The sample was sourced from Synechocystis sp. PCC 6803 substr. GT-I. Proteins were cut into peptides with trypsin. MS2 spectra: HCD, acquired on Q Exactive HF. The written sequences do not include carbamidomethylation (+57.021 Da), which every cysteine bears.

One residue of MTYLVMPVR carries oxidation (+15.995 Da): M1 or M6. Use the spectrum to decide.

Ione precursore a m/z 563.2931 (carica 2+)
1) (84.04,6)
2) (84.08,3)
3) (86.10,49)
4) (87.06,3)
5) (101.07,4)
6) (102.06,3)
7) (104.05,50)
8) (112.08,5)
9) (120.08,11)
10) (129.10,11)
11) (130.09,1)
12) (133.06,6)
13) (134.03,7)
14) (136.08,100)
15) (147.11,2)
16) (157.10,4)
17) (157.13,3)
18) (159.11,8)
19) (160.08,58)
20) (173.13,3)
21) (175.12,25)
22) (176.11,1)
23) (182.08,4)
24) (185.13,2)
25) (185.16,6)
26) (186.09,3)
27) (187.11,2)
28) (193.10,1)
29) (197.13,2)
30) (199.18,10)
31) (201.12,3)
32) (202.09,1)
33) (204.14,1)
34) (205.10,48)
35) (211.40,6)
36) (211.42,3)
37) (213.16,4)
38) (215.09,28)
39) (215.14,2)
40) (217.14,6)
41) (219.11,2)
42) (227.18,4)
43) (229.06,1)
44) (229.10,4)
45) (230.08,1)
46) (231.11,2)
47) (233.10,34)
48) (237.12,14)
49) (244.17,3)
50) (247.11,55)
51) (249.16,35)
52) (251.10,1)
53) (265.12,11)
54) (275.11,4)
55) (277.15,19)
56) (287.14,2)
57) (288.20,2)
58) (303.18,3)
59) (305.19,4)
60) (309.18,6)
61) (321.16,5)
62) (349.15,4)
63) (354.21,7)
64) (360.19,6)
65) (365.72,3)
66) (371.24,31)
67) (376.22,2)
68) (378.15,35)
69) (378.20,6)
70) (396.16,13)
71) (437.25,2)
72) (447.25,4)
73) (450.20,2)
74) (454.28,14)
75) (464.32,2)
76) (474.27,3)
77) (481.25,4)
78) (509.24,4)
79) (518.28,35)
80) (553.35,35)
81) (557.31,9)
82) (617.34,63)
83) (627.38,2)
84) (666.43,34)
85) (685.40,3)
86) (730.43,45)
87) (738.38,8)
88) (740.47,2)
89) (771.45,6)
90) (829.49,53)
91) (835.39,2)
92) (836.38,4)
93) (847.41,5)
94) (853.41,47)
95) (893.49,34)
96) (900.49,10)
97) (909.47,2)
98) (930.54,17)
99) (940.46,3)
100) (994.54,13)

The signal assigned to y4 at 518.28, y5 at 617.34 and y6 at 730.43 is compatible with M6 and not with M1. The modification is located at M6, i.e. MTYLVM[Oxidation]PVR.

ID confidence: high, 99%
Peak identities: 86.10 (imm L/I) | 104.05 (imm M) | 136.08 (imm Y) | 175.12 (y1) | 185.16 (int. LV-28) | 197.13 (int. PV) | 205.10 (a2) | 213.16 (int. LV) | 215.09 (b2-18) | 233.10 (b2) | 237.12 (int. TY-28) | 247.11 (int. VM[Oxidation]) | 249.16 (int. YL-28) | 265.12 (int. TY) | 277.15 (int. YL) | 309.18 (y5(2+)) | 354.21 (y3-17) | 360.19 (int. LVM[Oxidation]) | 365.72 (y6(2+)) | 371.24 (y3) | 376.22 (int. YLV) | 378.15 (b3-18) | 378.20 (int. TYL) | 396.16 (b3) | 447.25 (y7(2+)) | 454.28 (y4-64) | 481.25 (a4) | 509.24 (b4) | 518.28 (y4) | 553.35 (y5-64) | 617.34 (y5) | 666.43 (y6-64) | 730.43 (y6) | 829.49 (y7-64) | 893.49 (y7) | 930.54 (y8-64) | 994.54 (y8)